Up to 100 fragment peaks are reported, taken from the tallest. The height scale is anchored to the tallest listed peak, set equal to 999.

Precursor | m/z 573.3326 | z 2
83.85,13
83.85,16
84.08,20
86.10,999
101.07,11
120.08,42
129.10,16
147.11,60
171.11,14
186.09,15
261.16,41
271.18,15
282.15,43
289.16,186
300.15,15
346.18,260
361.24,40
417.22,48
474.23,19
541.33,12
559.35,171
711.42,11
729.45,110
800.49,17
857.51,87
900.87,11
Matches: {"(fo)-FIGAGLPTTLK": "85%"}
Modifications: formylation on the N-terminus
Chemical formula: C54H88N12O15
Monoisotopic mass: 1144.6492 Da
Intensity explained: 97%
Source protein: Glycosyl transferase family 1 domain-containing protein (SMACR_05699, A0A8S8ZNX9)
Organism: Sordaria macrospora
Stretches of unproven order: F1-I2, P7-T8, T9-L10
Peak labels:
- 86.10: immonium L/I
- 346.18: b3
- 289.16: b2
- 559.35: y5
- 729.45: y7
- 857.51: y9
- 147.11: y1
- 417.22: b4
- 282.15: int PTT-H2O
- 120.08: immonium F
- 261.16: a2
- 361.24: y3
- 84.08: immonium K-NH3
- 474.23: b5
- 800.49: y8
- 129.10: y1-H2O
- 186.09: int GAG
- 300.15: int PTT
- 171.11: int IG
- 541.33: y5-H2O

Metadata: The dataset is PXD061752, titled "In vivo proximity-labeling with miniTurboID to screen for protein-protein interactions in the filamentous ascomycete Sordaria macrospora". This sample is of Sordaria macrospora origin. The sample: material: mycelium, biotin affinity-enriched proteins; medium: Biomalt maize medium. Proteins were subjected to digestion with trypsin. Instrument = Q Exactive HF. The software merged each recognised isotope cluster into one peak at charge 1.